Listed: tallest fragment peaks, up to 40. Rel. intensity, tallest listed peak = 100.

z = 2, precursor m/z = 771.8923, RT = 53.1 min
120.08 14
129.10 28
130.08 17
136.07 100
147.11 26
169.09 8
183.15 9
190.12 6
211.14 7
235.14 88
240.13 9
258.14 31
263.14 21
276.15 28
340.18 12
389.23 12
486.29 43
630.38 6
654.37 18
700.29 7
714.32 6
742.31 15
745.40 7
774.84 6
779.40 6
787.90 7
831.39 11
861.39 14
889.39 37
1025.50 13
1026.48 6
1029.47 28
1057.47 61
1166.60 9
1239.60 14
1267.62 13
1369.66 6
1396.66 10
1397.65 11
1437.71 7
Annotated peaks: y1 at 147.11; y2 at 276.15; y3 at 389.23; b8 at 1025.50; b10 at 1267.62; b11 at 1396.66; y1-H2O at 129.10; y1-NH3 at 130.08; y2-H2O at 258.14; y11-NH3 at 1397.65; imm. F at 120.08; imm. Y at 136.07
ID: KFSIWAYEELEK
Confidence: 90%
Chemical formula: C74H107N15O21
Calculated monoisotopic mass: 1541.7766 Da
Mass error: -4.2 ppm
Matched intensity: 39%
From protein: Receptor-like serine/threonine-protein kinase (AN1_LOCUS3458, A0A654EFW8)
Species: Arabidopsis thaliana
Neutral mass: 1541.770 Da
Residues the ladder does not order: K1-E8

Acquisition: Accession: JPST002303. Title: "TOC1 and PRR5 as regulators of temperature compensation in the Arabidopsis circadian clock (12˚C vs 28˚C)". Species sampled: Arabidopsis thaliana. Digestion protease: trypsin. For these measurements the instrument was Orbitrap Exploris 480 and fragmentation was done by HCD.